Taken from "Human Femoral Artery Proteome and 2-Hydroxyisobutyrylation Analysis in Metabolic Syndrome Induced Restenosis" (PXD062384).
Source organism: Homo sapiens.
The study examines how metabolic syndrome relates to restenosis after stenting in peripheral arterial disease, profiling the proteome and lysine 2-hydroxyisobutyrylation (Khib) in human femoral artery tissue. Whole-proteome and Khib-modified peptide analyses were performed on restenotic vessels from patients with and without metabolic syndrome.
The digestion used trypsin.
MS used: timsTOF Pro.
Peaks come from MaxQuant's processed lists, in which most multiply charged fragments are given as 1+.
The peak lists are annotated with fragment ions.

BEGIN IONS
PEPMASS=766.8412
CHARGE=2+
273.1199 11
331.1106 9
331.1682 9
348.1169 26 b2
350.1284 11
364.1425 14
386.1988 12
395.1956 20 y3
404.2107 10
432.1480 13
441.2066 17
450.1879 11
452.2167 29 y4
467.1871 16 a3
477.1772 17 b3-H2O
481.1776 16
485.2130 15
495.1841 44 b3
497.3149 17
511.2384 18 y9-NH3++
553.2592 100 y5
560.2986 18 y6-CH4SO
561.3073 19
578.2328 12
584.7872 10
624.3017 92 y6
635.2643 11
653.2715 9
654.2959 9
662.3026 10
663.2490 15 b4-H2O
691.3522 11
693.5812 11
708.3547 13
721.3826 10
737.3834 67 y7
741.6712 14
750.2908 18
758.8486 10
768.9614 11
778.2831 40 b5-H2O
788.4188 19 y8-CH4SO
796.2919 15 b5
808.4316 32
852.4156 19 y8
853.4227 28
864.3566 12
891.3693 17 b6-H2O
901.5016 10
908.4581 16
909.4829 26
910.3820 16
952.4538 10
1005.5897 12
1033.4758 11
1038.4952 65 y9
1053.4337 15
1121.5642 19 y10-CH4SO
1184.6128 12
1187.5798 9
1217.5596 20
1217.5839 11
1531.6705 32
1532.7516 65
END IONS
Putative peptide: EW(+31.99)FWDLATGTM(+15.99)K (high, 85%)
Chemical formula: C70H97N15O22S
Calculated monoisotopic mass: 1531.6653 Da
Precursor error: +1.6 ppm
Cleavages seen: 8 of 11
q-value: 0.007
Protein's organism: Homo sapiens
Stretches of unproven order: E1-W2, T10-K12